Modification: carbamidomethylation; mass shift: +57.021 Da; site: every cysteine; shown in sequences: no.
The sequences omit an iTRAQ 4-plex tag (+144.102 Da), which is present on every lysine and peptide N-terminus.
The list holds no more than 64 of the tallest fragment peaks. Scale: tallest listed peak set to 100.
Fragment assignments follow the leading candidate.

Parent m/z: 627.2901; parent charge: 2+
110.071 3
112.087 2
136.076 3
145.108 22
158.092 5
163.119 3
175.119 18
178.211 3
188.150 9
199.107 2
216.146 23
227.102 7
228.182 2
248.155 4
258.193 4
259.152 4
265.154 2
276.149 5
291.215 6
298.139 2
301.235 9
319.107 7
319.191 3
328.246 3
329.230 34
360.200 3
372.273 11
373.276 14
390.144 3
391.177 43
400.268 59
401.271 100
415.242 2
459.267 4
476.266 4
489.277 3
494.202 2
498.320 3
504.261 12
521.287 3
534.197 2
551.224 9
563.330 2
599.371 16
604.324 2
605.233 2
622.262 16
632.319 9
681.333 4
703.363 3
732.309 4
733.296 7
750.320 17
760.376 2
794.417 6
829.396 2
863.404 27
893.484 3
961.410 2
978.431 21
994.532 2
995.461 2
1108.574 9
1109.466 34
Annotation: none
Best candidate: unknown

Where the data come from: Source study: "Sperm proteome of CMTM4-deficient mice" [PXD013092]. Species sampled: Mus musculus. Sample details: material: sperm; itraq mix: Cmtm4 knockout and wild type. Digestion protease: trypsin. Spectrometer: Q Exactive.